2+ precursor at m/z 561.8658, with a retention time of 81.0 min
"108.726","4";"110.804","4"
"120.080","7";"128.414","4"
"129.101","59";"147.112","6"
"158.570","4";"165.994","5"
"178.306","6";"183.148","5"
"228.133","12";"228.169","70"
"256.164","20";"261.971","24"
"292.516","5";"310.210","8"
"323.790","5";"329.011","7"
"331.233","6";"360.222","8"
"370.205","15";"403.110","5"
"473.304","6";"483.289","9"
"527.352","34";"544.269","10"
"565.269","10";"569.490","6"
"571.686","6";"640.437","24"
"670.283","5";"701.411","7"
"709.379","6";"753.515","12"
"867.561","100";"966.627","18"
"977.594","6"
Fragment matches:
147.112	y1 +K
331.233	y3 +IA
527.352	y5 +PV
640.437	y6 +I
753.515	y7 +I
867.561	y8 +N
966.627	y9 +V
256.164	b2 +[Carbamidomethyl]-VV
370.205	b3 +N
483.289	b4 +I
129.101	a1
228.169	a2
228.133	int NI
310.210	int IPV
Assignment: [Carbamidomethyl]-VVNIIPVIAK [moderate]

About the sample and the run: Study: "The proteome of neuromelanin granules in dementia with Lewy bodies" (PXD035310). The biological source of the sample is Homo sapiens. Digestion protease: trypsin. Tandem mass spectra were obtained on Orbitrap Fusion Lumos by means of HCD fragmentation.